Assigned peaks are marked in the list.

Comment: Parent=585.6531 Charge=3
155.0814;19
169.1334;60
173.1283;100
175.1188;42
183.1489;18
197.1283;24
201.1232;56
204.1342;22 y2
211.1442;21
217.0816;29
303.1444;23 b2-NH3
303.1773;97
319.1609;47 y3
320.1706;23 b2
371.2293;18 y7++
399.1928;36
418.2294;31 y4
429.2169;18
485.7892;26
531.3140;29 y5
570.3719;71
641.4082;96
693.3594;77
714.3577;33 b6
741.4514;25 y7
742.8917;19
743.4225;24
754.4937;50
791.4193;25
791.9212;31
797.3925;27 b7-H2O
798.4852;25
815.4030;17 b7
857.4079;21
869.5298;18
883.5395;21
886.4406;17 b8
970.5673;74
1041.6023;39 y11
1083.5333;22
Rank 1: YRPPAETAAGPLLVN[+0.9840]GK - near certain, 99%
Modified residues: deamidation on N15
Mass error: +0.7 ppm
Share of listed intensity explained: 24%
Backbone bonds with an ion: 9 of 16
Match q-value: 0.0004
Protein match: Propionyl-CoA carboxylase alpha chain (pccA, Q5LUF3)
Location: 358-374
Neutral mass: 1753.937 Da
Stretches of unproven order: Y1-R2, P3-E6, A9-G10, P11-L12, G16-K17

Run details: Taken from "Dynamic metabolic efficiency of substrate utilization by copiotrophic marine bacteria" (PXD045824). Organisms in this study: Alteromonas macleodii and Ruegeria pomeroyi DSS-3. Sample details: strain: DSS-3; material: cells; medium: acetate. Digestion of the proteins employed trypsin. The instrument in this experiment was Orbitrap Fusion.